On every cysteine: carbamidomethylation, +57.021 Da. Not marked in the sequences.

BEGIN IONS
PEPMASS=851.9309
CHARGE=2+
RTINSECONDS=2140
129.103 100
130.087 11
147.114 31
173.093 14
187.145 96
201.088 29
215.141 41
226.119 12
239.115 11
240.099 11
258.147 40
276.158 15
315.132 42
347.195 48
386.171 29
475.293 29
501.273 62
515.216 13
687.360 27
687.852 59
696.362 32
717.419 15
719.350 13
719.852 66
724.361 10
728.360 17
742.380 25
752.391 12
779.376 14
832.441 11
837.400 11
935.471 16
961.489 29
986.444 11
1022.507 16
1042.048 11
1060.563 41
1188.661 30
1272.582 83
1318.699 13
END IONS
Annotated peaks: 147.114 is y1; 276.158 is y2; 347.195 is y3; 475.293 is y4; 717.419 is y6; 832.441 is y7; 961.489 is y8; 1060.563 is y9; 1188.661 is y10; 201.088 is b2; 315.132 is b3; 386.171 is b4; 515.216 is b5; 742.380 is b7; 986.444 is b9; 129.103 is y1-H2O; 130.087 is y1-NH3; 258.147 is y2-H2O; 724.361 is b7-H2O; 173.093 is a2
Likeliest peptide: AENAEKVEDELKAEK
Confidence in the match: near certain
Lower-ranked matches: none found
PTMs: none | Molecular formula: C71H119N19O29 | Monoisotopic mass: 1701.8421 Da | Precursor mass error: +3.0 ppm | Intensity explained: 48% | Bond coverage: 12 of 14 | Protein: Leucine-rich repeat flightless-interacting protein 2 (LRRFIP2, Q9Y608) | Location: 665-679 | Taxon: Homo sapiens | Residues whose order the peaks leave open: A1-E2, E10-L11

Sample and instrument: Organism: Homo sapiens. Fragment ions were generated by HCD.